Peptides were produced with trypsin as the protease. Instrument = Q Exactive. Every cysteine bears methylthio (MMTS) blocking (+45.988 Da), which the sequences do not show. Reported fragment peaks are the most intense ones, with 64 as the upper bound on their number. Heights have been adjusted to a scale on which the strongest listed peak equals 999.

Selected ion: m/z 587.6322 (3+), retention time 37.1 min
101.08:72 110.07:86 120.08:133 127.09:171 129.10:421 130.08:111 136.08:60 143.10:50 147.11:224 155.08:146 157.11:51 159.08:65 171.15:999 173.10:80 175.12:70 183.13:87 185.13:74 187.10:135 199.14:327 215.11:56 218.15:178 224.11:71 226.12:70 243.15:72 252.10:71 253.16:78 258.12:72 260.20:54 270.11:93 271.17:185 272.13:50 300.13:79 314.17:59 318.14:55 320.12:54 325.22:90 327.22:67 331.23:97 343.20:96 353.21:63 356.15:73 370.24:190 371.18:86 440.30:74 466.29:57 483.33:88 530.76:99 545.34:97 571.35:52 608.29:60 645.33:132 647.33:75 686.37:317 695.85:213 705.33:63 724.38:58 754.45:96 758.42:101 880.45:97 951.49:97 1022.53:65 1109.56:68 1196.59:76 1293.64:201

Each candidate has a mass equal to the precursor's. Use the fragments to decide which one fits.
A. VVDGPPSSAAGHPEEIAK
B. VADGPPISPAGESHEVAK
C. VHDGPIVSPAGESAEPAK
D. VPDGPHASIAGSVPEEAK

Option A. The number of matched b and y ions is 14 for A, 2 for B, 2 for C and 2 for D.

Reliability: secure
Peaks accounted for:
a2: 171.15
y1-18: 129.10
b2: 199.14
y6: 686.37
y1: 147.11
y14^2: 695.85
y13: 1293.64
y2: 218.15
y9: 951.49
y3: 331.23
y8: 880.45
internal-DGP: 270.11
imm. H: 110.07
y12: 1196.59
y13^2: 647.33
y11: 1109.56
internal-SA: 159.08
y10: 1022.53
b3: 314.17